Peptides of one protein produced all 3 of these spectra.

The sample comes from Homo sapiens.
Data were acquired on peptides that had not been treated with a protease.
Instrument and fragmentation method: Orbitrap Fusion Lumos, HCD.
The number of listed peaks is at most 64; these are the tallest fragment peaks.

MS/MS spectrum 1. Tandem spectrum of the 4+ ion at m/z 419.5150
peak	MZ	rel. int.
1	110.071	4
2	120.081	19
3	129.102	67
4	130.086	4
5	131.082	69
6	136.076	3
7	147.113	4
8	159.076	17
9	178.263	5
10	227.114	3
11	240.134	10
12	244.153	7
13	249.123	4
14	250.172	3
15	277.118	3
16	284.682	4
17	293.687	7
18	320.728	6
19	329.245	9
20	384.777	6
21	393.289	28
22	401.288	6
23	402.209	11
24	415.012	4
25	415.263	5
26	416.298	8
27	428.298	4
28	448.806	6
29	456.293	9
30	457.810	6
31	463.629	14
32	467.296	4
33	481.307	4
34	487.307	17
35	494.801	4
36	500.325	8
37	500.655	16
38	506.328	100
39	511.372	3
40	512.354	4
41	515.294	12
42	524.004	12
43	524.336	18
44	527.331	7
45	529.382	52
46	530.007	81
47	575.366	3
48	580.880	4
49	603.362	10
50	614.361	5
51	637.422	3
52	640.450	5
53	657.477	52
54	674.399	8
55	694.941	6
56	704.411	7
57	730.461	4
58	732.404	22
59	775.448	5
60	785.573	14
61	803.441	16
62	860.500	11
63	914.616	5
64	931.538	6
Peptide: SASRIVFEKKLRIK (near certain, 99%)
Peak assignments: 120.081 [imm. F] | 129.102 [y1-H2O] | 130.086 [y1-NH3] | 131.082 [a2] | 147.113 [y1] | 159.076 [b2] | 249.123 [FE-CO internal] | 277.118 [FE internal] | 320.728 [y5-NH3²⁺] | 329.245 [y5²⁺] | 384.777 [y6-NH3²⁺] | 393.289 [y6²⁺] | 402.209 [b4] | 415.012 [prec-H2O⁴⁺] | 415.263 [prec-NH3⁴⁺] | 416.298 [y3] | 448.806 [y7-H2O²⁺] | 456.293 [SRIV internal] | 457.810 [y7²⁺] | 506.328 [y12³⁺] | 511.372 [y4-H2O] | 512.354 [y4-NH3] | 515.294 [b5] | 529.382 [y4] | 530.007 [y13³⁺] | 580.880 [y9²⁺] | 614.361 [b6] | 637.422 [y10²⁺] | 640.450 [y5-NH3] | 657.477 [y5] | 785.573 [y6] | 914.616 [y7]

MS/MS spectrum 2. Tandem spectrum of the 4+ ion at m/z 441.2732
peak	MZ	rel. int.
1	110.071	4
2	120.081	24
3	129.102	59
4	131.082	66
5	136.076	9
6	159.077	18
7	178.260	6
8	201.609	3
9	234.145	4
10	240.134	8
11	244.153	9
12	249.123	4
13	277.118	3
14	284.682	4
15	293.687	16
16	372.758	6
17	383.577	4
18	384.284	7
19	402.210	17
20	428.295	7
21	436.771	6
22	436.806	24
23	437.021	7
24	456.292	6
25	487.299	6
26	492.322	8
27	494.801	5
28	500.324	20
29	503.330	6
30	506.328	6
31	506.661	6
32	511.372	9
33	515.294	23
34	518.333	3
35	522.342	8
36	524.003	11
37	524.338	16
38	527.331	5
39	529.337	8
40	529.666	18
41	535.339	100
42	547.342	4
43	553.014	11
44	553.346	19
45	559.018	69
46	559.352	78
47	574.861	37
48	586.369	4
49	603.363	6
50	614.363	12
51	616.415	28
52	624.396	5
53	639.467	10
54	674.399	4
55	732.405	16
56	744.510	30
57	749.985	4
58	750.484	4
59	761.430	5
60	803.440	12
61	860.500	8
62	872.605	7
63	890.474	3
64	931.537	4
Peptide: SASRIVFEKKLRIKS (near certain, 99%)
Peak assignments: 120.081 [imm. F] | 131.082 [a2] | 159.077 [b2] | 201.609 [b4²⁺] | 234.145 [y2] | 249.123 [FE-CO internal] | 277.118 [FE internal] | 372.758 [y6²⁺] | 383.577 [y9³⁺] | 402.210 [b4] | 428.295 [y7-NH3²⁺] | 436.771 [prec-H2O⁴⁺] | 436.806 [y7²⁺] | 437.021 [prec-NH3⁴⁺] | 456.292 [SRIV internal] | 487.299 [a5] | 492.322 [y8-H2O²⁺] | 503.330 [y4] | 506.328 [y12³⁺] | 506.661 [y12³⁺ M+1] | 511.372 [KLRI internal] | 515.294 [b5] | 535.339 [y13³⁺] | 553.014 [b14³⁺] | 553.346 [b14³⁺ M+1] | 559.018 [y14³⁺] | 559.352 [y14³⁺ M+1] | 574.861 [y9²⁺] | 586.369 [a6] | 614.363 [b6] | 616.415 [y5] | 624.396 [y10²⁺] | 744.510 [y6] | 749.985 [y12-H2O²⁺] | 750.484 [y12-H2O²⁺ M+1] | 761.430 [b7] | 872.605 [y7] | 890.474 [b8]

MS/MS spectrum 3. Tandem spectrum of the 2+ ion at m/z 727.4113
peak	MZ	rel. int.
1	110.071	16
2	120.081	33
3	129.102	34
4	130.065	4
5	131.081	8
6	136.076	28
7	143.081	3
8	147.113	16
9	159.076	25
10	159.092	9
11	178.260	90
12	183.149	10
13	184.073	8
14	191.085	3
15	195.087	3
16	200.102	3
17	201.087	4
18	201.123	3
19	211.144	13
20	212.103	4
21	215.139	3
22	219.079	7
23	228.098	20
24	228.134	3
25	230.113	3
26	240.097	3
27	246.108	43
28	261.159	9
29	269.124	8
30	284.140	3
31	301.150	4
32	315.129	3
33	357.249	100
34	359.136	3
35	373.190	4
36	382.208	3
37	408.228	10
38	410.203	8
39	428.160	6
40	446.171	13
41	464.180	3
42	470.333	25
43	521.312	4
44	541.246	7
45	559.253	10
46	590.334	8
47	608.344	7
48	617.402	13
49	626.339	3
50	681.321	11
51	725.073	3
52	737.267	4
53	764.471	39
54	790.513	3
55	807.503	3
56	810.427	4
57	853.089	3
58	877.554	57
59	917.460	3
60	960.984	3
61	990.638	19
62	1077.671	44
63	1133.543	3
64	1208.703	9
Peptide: TGSMSIIFFLPLK (near certain, 99%)
Peak assignments: 120.081 [imm. F] | 129.102 [y1-H2O] | 131.081 [a2] | 147.113 [y1] | 159.076 [b2] | 183.149 [LP-CO internal] | 191.085 [SM-CO internal] | 201.123 [SI internal] | 211.144 [LP internal] | 219.079 [SM internal] | 228.098 [b3-H2O] | 246.108 [b3] | 261.159 [IF internal] | 357.249 [y3] | 359.136 [b4-H2O] | 408.228 [IFF internal] | 446.171 [b5-H2O] | 464.180 [b5] | 470.333 [y4] | 521.312 [IIFF internal] | 559.253 [b6-H2O] | 617.402 [y5] | 764.471 [y6] | 877.554 [y7] | 990.638 [y8] | 1077.671 [y9] | 1208.703 [y10]

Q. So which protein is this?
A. Pigment epithelium-derived factor (SERPINF1, P36955).

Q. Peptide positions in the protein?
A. SASRIVFEKKLRIK (138-151), SASRIVFEKKLRIKS (138-152), TGSMSIIFFLPLK (269-281).

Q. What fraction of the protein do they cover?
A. The covered part amounts to 28 of 418 residues (7%).